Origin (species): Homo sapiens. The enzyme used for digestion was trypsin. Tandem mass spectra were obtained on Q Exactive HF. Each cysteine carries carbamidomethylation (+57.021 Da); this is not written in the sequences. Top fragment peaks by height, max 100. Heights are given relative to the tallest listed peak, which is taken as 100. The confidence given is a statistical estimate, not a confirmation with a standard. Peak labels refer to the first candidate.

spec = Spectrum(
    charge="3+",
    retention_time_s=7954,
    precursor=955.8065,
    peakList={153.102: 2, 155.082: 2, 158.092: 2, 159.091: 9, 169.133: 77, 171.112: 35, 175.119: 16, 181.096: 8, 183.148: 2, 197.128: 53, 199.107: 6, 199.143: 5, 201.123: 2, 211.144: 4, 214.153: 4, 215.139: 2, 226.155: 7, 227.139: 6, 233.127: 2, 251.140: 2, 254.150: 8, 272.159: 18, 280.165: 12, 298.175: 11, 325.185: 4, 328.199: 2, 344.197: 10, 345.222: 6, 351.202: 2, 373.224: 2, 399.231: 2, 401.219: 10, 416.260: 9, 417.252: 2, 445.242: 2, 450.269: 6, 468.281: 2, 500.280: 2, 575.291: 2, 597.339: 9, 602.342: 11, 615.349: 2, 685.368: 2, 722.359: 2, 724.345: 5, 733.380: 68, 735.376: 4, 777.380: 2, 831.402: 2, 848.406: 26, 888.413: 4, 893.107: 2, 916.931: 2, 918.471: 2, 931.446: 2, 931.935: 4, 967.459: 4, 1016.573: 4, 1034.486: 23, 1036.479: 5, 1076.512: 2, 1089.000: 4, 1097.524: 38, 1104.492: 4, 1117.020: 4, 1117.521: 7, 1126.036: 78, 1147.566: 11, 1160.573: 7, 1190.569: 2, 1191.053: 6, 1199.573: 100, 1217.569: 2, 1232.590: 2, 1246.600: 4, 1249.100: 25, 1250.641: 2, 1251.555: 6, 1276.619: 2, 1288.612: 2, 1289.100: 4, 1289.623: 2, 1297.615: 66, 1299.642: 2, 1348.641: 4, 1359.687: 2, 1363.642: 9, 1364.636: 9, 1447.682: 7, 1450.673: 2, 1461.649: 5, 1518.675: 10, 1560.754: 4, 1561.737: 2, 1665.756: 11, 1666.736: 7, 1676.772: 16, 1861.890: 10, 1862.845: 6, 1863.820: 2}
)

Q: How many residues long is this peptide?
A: It has 25 residues.

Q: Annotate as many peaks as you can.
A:
1199.57 y20(2+)
1126.04 y19(2+)
169.13 internal PV-28
733.38 y6
1297.62 y22(2+)
197.13 internal PV
1097.52 y18(2+)
171.11 b2
848.41 y7
1249.10 y21(2+)
1034.49 y8
272.16 b3
1676.77 y14
175.12 y1
280.17 internal TPV-18
1147.57 y9
298.18 internal TPV
602.34 y5
344.20 internal PVF
401.22 internal PVFG
1364.64 y11+i
1363.64 y11
597.34 b6-18
159.09 imm W
416.26 y4
181.10 internal TP-18
254.15 b3-18
1117.52 y19-17(2+)
199.11 internal TP
345.22 y3
1191.05 y20-17(2+)
450.27 b5-18
1289.10 y22-17(2+)
1117.02 y19-18(2+)
967.46 y16(2+)
1089.00 y18-17(2+)
916.93 y15(2+)
1190.57 y20-18(2+)
445.24 internal TPVF
351.20 b4-18
215.14 internal LT
1289.62 b23(2+)
328.20 y3-17
153.10 b2-18
1276.62 y10
399.23 y4-17
468.28 b5
155.08 internal GP
158.09 y1-17
1288.61 y22-18(2+)
615.35 b6

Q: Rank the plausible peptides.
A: GLTPVFGPYTRPSESELWDMWAGIR, confident, 99%

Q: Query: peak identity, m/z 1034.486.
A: The peak at m/z 1034.486 is y8: the last 8 residues (WDMWAGIR), charge 1+.